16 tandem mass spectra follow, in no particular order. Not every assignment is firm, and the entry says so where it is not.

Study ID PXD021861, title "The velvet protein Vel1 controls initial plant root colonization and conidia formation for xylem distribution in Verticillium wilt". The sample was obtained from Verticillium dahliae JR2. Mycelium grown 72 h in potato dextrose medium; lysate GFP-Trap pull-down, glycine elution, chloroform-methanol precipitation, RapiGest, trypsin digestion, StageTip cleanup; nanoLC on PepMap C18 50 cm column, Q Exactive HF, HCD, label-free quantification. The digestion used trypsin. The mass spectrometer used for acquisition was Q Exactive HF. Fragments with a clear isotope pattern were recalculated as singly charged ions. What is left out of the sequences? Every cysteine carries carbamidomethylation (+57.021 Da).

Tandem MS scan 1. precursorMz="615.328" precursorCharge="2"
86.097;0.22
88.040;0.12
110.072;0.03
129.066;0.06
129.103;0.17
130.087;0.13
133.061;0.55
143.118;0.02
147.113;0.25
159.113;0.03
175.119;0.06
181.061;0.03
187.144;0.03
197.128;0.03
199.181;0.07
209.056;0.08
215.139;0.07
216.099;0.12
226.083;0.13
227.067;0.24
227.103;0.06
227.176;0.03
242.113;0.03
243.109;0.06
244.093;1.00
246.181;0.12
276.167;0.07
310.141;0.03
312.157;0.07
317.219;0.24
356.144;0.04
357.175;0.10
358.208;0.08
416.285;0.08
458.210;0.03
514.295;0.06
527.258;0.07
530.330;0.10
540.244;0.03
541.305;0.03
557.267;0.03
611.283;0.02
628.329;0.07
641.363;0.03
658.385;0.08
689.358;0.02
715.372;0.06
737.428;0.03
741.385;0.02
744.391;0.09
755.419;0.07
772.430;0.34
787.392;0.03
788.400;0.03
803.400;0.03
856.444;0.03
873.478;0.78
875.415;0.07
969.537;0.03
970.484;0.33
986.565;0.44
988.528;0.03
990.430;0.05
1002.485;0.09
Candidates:
1) DQLTNQNVAVK (99%)
PTMs: none
Explained intensity: 65%
Neutral mass: 1228.641 Da
What each peak is: y1 (147.113) | y2 (246.181) | y3 (317.219) | y4 (416.285) | y5 (530.330) | y6 (658.385) | y7 (772.430) | y8 (873.478) | y9 (986.565) | b2 (244.093) | b3 (357.175) | y1-H2O (129.103) | y1-NH3 (130.087) | y6-NH3 (641.363) | y8-NH3 (856.444) | y9-NH3 (969.537) | b2-H2O (226.083) | b2-NH3 (227.067) | a1 (88.040) | a2 (216.099) | LT-CO internal (187.144) | LT-H2O internal (197.128) | LT internal (215.139) | NQ internal (243.109) | imm(L/I) (86.097)

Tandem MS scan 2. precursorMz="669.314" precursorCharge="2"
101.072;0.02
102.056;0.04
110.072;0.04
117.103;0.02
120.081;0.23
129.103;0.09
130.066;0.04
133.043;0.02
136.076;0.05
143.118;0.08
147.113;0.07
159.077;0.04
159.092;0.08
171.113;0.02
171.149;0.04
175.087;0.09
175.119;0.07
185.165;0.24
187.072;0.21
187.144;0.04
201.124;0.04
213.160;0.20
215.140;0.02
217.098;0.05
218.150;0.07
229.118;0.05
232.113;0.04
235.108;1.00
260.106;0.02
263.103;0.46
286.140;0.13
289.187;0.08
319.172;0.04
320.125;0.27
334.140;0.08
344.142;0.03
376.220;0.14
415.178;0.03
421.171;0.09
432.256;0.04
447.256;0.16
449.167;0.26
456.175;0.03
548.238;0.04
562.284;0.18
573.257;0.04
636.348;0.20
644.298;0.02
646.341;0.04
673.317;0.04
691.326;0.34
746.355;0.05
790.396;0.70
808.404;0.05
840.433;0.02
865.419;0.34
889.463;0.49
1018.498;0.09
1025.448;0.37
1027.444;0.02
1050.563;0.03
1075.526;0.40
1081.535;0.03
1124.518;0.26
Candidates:
1) DFGEVVEDASAAK (99%)
PTMs: none
Explained intensity: 67%
Neutral mass: 1336.613 Da
What each peak is: y1 (147.113) | y2 (218.150) | y3 (289.187) | y4 (376.220) | y5 (447.256) | y6 (562.284) | y7 (691.326) | y8 (790.396) | y9 (889.463) | y10 (1018.498) | y11 (1075.526) | b2 (263.103) | b3 (320.125) | b4 (449.167) | b5 (548.238) | y1-H2O (129.103) | y2-NH3 (201.124) | y7-H2O (673.317) | a2 (235.108) | a4 (421.171) | AS internal (159.077) | GE internal (187.072) | EV internal (229.118) | GEV internal (286.140) | FGE internal (334.140) | imm(E) (102.056) | imm(F) (120.081)

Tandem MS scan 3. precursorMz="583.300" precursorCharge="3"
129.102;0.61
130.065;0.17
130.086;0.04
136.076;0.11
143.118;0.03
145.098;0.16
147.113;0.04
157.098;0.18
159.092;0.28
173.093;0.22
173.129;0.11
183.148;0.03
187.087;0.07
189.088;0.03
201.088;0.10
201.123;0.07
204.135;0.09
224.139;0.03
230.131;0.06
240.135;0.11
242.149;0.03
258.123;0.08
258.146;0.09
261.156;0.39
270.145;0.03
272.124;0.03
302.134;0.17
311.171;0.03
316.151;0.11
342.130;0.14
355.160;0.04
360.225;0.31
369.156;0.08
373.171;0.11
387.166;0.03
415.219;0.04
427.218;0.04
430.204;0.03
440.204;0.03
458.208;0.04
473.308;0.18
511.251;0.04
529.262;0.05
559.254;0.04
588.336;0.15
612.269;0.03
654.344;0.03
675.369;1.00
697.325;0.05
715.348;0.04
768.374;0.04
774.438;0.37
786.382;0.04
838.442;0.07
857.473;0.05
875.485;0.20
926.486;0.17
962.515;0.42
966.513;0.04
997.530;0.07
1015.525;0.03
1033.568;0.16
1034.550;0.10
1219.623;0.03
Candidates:
1) GVTAEAWASTVSDIVGGK (99%)
PTMs: none
Explained intensity: 80%
Neutral mass: 1746.878 Da
What each peak is: y1 (147.113) | y2 (204.135) | y3 (261.156) | y4 (360.225) | y5 (473.308) | y6 (588.336) | y7 (675.369) | y8 (774.438) | y9 (875.485) | y10 (962.515) | b2 (157.098) | b3 (258.146) | b6 (529.262) | b7 (715.348) | b8 (786.382) | y1-NH3 (130.086) | y9-H2O (857.473) | b3-H2O (240.135) | b4-H2O (311.171) | b6-H2O (511.251) | b7-H2O (697.325) | b8-H2O (768.374) | a2 (129.102) | TA-CO internal (145.098) | TA internal (173.093) | VT-CO internal (173.129) | ST internal (189.088) | AE internal (201.088) | VT internal (201.123) | AW-CO internal (230.131) | AW internal (258.123) | AEA internal (272.124) | TAE internal (302.134) | SDI internal (316.151) | EAW-H2O internal (369.156) | TAEA internal (373.171) | EAW internal (387.166) | VSDI internal (415.219) | AEAW internal (458.208) | imm(W) (159.092)

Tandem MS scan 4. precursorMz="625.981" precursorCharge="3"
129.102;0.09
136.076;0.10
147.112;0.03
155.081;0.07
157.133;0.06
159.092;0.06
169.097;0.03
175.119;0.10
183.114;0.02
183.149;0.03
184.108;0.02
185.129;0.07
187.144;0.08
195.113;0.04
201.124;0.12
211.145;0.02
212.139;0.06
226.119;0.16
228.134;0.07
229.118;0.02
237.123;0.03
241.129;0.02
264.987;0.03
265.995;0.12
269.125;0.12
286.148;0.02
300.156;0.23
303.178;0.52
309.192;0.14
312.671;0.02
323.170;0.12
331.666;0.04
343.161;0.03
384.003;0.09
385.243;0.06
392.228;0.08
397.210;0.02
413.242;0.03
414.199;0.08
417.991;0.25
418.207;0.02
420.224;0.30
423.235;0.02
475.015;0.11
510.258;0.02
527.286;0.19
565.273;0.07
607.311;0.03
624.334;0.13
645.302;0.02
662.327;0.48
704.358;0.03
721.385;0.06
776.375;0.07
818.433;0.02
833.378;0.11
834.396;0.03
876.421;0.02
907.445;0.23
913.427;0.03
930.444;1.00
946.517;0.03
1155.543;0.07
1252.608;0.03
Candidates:
1) LADINPPPQPGNPFDQR (99%)
PTMs: none
Explained intensity: 73%
Neutral mass: 1874.921 Da
What each peak is: y1 (175.119) | y2 (303.178) | y3 (418.207) | y4 (565.273) | y5 (662.327) | y5(2+) (331.666) | y6 (776.375) | y7 (833.378) | y8 (930.444) | y10 (1155.543) | y11 (1252.608) | b2 (185.129) | b3 (300.156) | b4 (413.242) | b5 (527.286) | b6 (624.334) | b7 (721.385) | b8 (818.433) | b9 (946.517) | y2-NH3 (286.148) | y5-NH3 (645.302) | y8-NH3 (913.427) | b5-NH3 (510.258) | b6-NH3 (607.311) | b7-NH3 (704.358) | a2 (157.133) | a4 (385.243) | PG internal (155.081) | PP internal (195.113) | DI-CO internal (201.124) | PQ internal (226.119) | IN internal (228.134) | DI internal (229.118) | PGN internal (269.125) | PPQ internal (323.170) | DIN internal (343.161) | ADIN internal (414.199) | PPPQ internal (420.224)

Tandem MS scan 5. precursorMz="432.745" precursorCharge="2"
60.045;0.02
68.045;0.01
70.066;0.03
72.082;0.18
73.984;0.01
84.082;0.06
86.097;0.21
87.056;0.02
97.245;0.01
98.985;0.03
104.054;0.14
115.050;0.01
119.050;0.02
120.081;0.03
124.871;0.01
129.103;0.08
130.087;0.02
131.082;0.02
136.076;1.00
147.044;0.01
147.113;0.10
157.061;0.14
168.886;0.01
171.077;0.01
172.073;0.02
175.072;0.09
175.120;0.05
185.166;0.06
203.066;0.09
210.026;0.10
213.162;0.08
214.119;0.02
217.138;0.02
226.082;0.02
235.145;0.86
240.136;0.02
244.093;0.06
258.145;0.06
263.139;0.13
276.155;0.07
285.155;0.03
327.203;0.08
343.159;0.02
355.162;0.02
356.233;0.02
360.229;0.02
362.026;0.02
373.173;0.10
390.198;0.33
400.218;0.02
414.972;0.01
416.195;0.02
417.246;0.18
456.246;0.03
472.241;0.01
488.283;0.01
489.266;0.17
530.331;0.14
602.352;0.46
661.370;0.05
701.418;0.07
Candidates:
1) YVLVNEK (99%)
PTMs: none
Explained intensity: 75%
Neutral mass: 863.475 Da
What each peak is: y1 (147.113) | y2 (276.155) | y3 (390.198) | y4 (489.266) | y5 (602.352) | y6 (701.418) | b2 (263.139) | y1-H2O (129.103) | y1-NH3 (130.087) | y2-H2O (258.145) | y3-NH3 (373.173) | y4-NH3 (472.241) | a2 (235.145) | VL-CO internal (185.166) | VL internal (213.162) | VN internal (214.119) | NE-H2O internal (226.082) | NE internal (244.093) | LVN internal (327.203) | VNE internal (343.159) | LVNE internal (456.246) | imm(V) (72.082) | imm(K-NH3) (84.082) | imm(L/I) (86.097) | imm(N) (87.056) | imm(Y) (136.076)

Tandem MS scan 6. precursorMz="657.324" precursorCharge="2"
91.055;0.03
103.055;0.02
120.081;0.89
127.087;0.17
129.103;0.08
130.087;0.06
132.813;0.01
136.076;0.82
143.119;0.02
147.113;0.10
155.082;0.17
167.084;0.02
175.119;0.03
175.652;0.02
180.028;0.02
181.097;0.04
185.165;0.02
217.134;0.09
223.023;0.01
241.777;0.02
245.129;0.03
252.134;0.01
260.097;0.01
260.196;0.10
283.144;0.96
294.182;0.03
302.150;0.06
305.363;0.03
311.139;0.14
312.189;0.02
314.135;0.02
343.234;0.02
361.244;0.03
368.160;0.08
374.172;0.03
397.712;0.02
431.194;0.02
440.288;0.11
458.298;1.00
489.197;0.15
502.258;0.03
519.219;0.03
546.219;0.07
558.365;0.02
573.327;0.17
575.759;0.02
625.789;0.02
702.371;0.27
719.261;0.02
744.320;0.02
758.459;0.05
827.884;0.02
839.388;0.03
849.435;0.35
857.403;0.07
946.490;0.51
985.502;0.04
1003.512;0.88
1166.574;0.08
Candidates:
1) FYGPFEDPTIK (99%)
PTMs: none
Explained intensity: 91%
Neutral mass: 1312.633 Da
What each peak is: y1 (147.113) | y2 (260.196) | y3 (361.244) | y4 (458.298) | y5 (573.327) | y6 (702.371) | y7 (849.435) | y8 (946.490) | y9 (1003.512) | y9(2+) (502.258) | y10 (1166.574) | b2 (311.139) | b3 (368.160) | y1-H2O (129.103) | y1-NH3 (130.087) | y3-H2O (343.234) | y4-H2O (440.288) | y9-H2O (985.502) | a2 (283.144) | GP-CO internal (127.087) | GP internal (155.082) | PF-CO internal (217.134) | PF internal (245.129) | GPF internal (302.150) | DPT internal (314.135) | PFE internal (374.172) | GPFE internal (431.194) | PFED internal (489.197) | imm(F) (120.081) | imm(Y) (136.076)

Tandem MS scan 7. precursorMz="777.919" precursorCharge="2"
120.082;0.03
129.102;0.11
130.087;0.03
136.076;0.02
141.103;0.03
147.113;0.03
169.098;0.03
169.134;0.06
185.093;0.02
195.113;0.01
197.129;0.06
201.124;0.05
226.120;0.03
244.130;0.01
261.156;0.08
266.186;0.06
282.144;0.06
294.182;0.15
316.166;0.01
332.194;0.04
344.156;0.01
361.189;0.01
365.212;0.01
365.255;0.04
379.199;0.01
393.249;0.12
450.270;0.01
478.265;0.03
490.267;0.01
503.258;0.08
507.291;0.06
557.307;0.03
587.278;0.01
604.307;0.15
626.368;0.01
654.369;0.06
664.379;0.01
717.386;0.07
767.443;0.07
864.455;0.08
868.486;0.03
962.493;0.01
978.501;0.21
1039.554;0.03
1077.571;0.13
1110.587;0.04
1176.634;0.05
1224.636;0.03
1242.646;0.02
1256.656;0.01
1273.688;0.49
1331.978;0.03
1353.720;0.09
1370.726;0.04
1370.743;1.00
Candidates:
1) [+42.0106]-AAPPVVNFITGNANK (99%)
PTMs: acetylation on the N-terminus
Explained intensity: 85%
Neutral mass: 1553.823 Da
What each peak is: y1 (147.113) | y2 (261.156) | y3 (332.194) | y5 (503.258) | y6 (604.307) | y7 (717.386) | y8 (864.455) | y9 (978.501) | y10 (1077.571) | y11 (1176.634) | y12 (1273.688) | y13 (1370.743) | b2 (185.093) | b3 (282.144) | b4 (379.199) | b5 (478.265) | y1-H2O (129.102) | y1-NH3 (130.087) | y2-NH3 (244.130) | y6-NH3 (587.278) | y12-NH3 (1256.656) | y13-NH3 (1353.720) | b4-H2O (361.189) | a5 (450.270) | AP-CO internal (141.103) | AP internal (169.098) | PV-CO internal (169.134) | PP internal (195.113) | PV internal (197.129) | PPV internal (294.182) | TGNA internal (344.156) | PPVV internal (393.249) | PPVVN internal (507.291) | PVVNF internal (557.307) | imm(F) (120.082)

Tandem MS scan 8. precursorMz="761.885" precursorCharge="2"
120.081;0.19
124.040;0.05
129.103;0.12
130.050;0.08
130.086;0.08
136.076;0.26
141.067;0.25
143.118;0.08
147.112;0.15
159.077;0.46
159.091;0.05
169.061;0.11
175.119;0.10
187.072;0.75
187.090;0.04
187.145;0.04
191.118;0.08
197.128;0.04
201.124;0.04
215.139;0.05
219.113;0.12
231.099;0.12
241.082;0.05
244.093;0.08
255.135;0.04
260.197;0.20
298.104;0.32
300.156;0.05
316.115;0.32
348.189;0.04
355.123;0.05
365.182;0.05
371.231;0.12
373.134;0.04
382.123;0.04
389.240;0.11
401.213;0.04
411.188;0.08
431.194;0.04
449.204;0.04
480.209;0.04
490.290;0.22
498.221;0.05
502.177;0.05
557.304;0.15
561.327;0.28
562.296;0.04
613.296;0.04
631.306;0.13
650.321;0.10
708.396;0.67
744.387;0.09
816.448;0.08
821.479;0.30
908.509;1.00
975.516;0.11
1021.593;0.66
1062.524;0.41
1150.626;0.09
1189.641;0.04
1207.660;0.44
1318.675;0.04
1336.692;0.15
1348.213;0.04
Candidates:
1) GEEGELSIFATEIK (99%)
PTMs: none
Explained intensity: 73%
Neutral mass: 1521.755 Da
What each peak is: y1 (147.112) | y2 (260.197) | y3 (389.240) | y4 (490.290) | y5 (561.327) | y6 (708.396) | y7 (821.479) | y8 (908.509) | y9 (1021.593) | y10 (1150.626) | y11 (1207.660) | y12 (1336.692) | b2 (187.072) | b3 (316.115) | b4 (373.134) | b5 (502.177) | y1-H2O (129.103) | y1-NH3 (130.086) | y3-H2O (371.231) | y11-H2O (1189.641) | y12-H2O (1318.675) | b2-H2O (169.061) | b3-H2O (298.104) | b4-H2O (355.123) | a2 (159.077) | FA-CO internal (191.118) | LS internal (201.124) | FA internal (219.113) | TE internal (231.099) | GEL internal (300.156) | SIF internal (348.189) | FATE internal (449.204) | imm(F) (120.081)

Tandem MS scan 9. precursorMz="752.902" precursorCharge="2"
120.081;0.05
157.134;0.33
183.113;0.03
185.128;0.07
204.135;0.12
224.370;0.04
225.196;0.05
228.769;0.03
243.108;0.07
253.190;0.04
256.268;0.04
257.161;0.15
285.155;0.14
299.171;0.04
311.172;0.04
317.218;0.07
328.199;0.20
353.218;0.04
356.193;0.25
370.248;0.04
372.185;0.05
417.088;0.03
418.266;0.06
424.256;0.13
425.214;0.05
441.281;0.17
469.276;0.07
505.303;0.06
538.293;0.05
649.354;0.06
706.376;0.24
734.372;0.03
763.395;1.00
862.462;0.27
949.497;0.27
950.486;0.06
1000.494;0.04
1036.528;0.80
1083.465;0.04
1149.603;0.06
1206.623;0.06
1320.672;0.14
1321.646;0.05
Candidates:
1) ALNVANAIIDTFDK (60%)
Neutral mass: 1503.789 Da
What each peak is: y9 (1036.528) | y11 (1206.623) | y12 (1320.672) | b2 (185.128) | b3 (299.171) | b5 (469.276) | a2 (157.134) | a5 (441.281) | NVA internal (285.155) | VANA internal (356.193) | imm(F) (120.081)

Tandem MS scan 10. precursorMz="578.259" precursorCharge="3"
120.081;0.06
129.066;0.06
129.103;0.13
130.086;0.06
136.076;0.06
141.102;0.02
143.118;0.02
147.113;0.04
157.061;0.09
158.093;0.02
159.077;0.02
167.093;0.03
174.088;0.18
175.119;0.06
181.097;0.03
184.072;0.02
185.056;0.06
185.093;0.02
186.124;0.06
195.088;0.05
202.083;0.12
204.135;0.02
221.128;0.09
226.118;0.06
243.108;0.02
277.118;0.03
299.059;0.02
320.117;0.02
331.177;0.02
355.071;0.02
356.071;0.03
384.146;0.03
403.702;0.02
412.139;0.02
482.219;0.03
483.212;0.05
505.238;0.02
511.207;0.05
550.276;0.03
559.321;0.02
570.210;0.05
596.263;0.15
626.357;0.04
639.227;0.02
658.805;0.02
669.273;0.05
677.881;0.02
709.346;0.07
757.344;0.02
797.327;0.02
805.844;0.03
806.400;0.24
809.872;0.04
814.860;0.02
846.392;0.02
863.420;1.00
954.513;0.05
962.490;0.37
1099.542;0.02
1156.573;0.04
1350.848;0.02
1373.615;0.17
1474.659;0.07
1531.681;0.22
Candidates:
1) NSGTGCGHVGPINCFR (99%)
PTMs: only the fixed ones
Explained intensity: 69%
Neutral mass: 1731.755 Da
What each peak is: y1 (175.119) | y3 (482.219) | y4 (596.263) | y5 (709.346) | y6 (806.400) | y6(2+) (403.702) | y7 (863.420) | y8 (962.490) | y9 (1099.542) | y9(2+) (550.276) | y10 (1156.573) | y11(2+) (658.805) | y12 (1373.615) | y13 (1474.659) | y14 (1531.681) | y15(2+) (809.872) | b2 (202.083) | y1-NH3 (158.093) | y7-NH3 (846.392) | y14-H2O(2+) (757.344) | b2-H2O (184.072) | b2-NH3 (185.056) | a2 (174.088) | GT internal (159.077) | GH-CO internal (167.093) | GH internal (195.088) | GCGH internal (412.139) | imm(F) (120.081)

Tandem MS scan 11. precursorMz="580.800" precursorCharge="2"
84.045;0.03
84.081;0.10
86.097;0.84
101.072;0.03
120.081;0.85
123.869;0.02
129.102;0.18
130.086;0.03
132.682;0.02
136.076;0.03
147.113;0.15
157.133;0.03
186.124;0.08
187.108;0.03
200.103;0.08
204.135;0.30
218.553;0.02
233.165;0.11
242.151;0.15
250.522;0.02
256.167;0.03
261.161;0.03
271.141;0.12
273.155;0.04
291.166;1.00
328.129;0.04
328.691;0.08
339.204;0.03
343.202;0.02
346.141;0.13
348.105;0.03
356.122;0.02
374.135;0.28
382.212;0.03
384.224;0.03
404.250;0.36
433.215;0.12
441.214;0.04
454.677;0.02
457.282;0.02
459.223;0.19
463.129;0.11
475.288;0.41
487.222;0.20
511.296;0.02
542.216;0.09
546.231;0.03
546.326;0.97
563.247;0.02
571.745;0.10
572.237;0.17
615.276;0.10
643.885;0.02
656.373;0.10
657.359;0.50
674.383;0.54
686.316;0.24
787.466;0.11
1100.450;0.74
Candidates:
1) [-17.0265]-QDFLQAAISGK (99%)
PTMs: cyclisation to pyroglutamate on the N-terminus
Explained intensity: 83%
Neutral mass: 1159.585 Da
What each peak is: y1 (147.113) | y2 (204.135) | y3 (291.166) | y4 (404.250) | y5 (475.288) | y6 (546.326) | y7 (674.383) | y8 (787.466) | b3 (374.135) | b4 (487.222) | b5 (615.276) | b6 (686.316) | y1-H2O (129.102) | y1-NH3 (130.086) | y2-H2O (186.124) | y2-NH3 (187.108) | y3-H2O (273.155) | y5-H2O (457.282) | y7-H2O (656.373) | y7-NH3 (657.359) | y7-H2O(2+) (328.691) | b3-H2O (356.122) | a1 (84.045) | a3 (346.141) | a4 (459.223) | QA internal (200.103) | FL-CO internal (233.165) | LQ internal (242.151) | AAI internal (256.167) | FL internal (261.161) | QAA internal (271.141) | LQAA internal (384.224) | imm(K-NH3) (84.081) | imm(L/I) (86.097) | imm(Q) (101.072) | imm(F) (120.081)

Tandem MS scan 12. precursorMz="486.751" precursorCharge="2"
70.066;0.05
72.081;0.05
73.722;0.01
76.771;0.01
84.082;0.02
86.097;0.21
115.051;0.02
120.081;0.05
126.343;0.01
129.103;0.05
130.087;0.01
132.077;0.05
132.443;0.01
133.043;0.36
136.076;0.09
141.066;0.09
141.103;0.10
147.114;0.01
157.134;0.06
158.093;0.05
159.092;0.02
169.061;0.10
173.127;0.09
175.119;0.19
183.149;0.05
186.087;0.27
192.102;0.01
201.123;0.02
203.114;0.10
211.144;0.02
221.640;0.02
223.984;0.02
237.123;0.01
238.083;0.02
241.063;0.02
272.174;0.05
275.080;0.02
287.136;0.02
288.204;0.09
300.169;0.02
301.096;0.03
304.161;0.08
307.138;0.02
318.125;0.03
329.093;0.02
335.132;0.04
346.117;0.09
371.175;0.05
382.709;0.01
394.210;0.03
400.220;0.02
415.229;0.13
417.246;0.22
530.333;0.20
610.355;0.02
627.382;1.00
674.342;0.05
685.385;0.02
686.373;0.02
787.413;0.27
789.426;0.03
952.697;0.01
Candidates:
1) ANCPIIER (99%)
PTMs: only the fixed ones
Explained intensity: 69%
Neutral mass: 971.487 Da
What each peak is: y1 (175.119) | y2 (304.161) | y3 (417.246) | y4 (530.333) | y5 (627.382) | y6 (787.413) | y6(2+) (394.210) | b2 (186.087) | b3 (346.117) | y2-NH3 (287.136) | y3-NH3 (400.220) | y5-NH3 (610.355) | b2-NH3 (169.061) | b3-NH3 (329.093) | a2 (158.093) | a3 (318.125) | PI-CO internal (183.149) | PI internal (211.144) | NC internal (275.080) | CPI internal (371.175) | imm(P) (70.066) | imm(L/I) (86.097) | imm(C(cam)) (133.043)

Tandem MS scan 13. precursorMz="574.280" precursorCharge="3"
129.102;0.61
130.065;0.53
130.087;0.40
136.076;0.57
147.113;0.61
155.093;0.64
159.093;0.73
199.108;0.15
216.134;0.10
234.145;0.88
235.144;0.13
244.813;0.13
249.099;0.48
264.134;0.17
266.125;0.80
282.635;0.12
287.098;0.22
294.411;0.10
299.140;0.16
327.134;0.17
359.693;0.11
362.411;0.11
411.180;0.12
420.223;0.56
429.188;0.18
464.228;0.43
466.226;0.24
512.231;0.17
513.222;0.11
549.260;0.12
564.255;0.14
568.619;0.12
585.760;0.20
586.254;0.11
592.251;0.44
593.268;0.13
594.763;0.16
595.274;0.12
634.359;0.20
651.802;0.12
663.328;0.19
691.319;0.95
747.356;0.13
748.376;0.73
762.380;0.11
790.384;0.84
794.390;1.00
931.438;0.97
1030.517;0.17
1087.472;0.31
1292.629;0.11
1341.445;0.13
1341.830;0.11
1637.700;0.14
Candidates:
1) HQYYVVHCTIWSK (99%)
PTMs: only the fixed ones
Explained intensity: 74%
Neutral mass: 1719.818 Da
What each peak is: y1 (147.113) | y2 (234.145) | y3 (420.223) | y5 (634.359) | y6 (794.390) | y7 (931.438) | y7(2+) (466.226) | y8 (1030.517) | y10 (1292.629) | b2 (266.125) | b3 (429.188) | b4 (592.251) | b5 (691.319) | b6 (790.384) | b7(2+) (464.228) | b8 (1087.472) | b9(2+) (594.763) | y1-H2O (129.102) | y1-NH3 (130.087) | y2-H2O (216.134) | b2-NH3 (249.099) | b3-H2O (411.180) | b9-H2O(2+) (585.760) | b9-NH3(2+) (586.254) | a4 (564.255) | a5 (663.328) | YY-CO internal (299.140) | YY internal (327.134) | HCTI internal (512.231) | imm(Y) (136.076) | imm(W) (159.093)

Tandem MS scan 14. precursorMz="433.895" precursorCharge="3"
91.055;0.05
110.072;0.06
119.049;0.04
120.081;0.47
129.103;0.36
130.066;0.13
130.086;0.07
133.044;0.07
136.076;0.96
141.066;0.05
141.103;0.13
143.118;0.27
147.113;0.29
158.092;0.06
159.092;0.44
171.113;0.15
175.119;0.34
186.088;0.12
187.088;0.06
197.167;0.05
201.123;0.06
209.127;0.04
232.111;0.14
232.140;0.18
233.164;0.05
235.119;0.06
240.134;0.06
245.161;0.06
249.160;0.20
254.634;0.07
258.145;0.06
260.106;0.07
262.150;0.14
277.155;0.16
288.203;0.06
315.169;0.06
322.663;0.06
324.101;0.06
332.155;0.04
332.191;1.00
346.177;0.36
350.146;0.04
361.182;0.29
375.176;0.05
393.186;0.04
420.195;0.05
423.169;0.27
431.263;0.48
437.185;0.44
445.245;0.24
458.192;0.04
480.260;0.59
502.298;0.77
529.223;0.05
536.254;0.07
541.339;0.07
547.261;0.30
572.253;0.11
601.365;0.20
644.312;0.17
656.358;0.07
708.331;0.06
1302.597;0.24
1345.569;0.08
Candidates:
1) KLDLADPWEGR (98%)
PTMs: none
Explained intensity: 17%
Neutral mass: 1298.663 Da
What each peak is: y1 (175.119) | y2 (232.140) | y3 (361.182) | y4 (547.261) | y5 (644.312) | y5(2+) (322.663) | b5 (541.339) | b6 (656.358) | y1-NH3 (158.092) | imm(W) (159.092)
Further peaks fit a co-eluting peptide: LYCVYVAVGQK (3+), giving y1 (147.113) | b2 (277.155) | y3 (332.191) | y4 (431.263) | b3 (437.185) | y5 (502.298) | b4 (536.254) | y6 (601.365)

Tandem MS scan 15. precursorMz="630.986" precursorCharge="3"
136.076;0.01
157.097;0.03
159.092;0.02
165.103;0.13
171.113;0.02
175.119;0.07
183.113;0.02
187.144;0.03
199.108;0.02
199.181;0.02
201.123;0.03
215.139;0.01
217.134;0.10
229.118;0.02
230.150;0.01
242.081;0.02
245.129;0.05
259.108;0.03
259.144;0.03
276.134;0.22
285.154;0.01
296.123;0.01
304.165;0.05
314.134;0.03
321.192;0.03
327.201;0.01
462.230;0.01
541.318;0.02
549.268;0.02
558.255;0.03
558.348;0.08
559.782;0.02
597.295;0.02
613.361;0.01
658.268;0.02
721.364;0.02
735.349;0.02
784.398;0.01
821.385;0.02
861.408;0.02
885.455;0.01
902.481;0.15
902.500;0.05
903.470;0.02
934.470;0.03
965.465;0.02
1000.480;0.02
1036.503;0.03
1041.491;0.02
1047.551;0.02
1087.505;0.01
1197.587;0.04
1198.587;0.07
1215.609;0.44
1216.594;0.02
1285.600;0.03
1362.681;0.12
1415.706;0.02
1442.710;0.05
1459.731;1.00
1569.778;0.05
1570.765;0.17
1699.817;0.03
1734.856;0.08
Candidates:
1) GVFQPFPTDTGADNLRR (99%)
PTMs: none
Explained intensity: 77%
Neutral mass: 1889.936 Da
What each peak is: y1 (175.119) | y4 (558.348) | y8 (902.481) | y10(2+) (559.782) | y11 (1215.609) | y12 (1362.681) | y13 (1459.731) | y15 (1734.856) | b2 (157.097) | b3 (304.165) | y4-NH3 (541.318) | y8-NH3 (885.455) | y9-NH3 (1000.480) | y11-NH3 (1198.587) | y13-NH3 (1442.710) | y13-H2O(2+) (721.364) | y14-H2O (1569.778) | y14-NH3 (1570.765) | b16-NH3 (1699.817) | PT-CO internal (171.113) | PT internal (199.108) | PF-CO internal (217.134) | PF internal (245.129) | FQ internal (276.134) | PTD-H2O internal (296.123) | PTD internal (314.134) | PFPTD internal (558.255)

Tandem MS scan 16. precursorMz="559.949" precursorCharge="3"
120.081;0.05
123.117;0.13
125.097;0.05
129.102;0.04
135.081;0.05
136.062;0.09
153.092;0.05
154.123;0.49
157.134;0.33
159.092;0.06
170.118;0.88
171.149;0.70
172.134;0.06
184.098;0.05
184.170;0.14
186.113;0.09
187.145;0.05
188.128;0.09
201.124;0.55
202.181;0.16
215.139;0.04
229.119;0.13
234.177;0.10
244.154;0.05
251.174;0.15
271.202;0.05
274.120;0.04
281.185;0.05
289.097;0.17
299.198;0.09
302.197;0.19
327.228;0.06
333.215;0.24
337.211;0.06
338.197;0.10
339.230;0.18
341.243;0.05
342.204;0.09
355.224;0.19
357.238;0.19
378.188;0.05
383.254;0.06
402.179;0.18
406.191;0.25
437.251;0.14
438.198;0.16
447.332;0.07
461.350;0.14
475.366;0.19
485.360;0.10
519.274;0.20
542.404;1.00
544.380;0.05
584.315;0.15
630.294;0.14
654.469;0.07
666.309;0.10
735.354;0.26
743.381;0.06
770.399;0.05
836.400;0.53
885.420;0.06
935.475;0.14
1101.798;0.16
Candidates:
1) DIICQIVTSEISGDK (99%)
PTMs: only the fixed ones
Explained intensity: 24%
Neutral mass: 1676.825 Da
What each peak is: y4 (406.191) | y5 (519.274) | y7 (735.354) | y8 (836.400) | y9 (935.475) | b2 (229.119) | b3 (342.204) | b5 (630.294) | b6 (743.381) | y1-H2O (129.102) | a2 (201.124) | ICQ internal (402.179)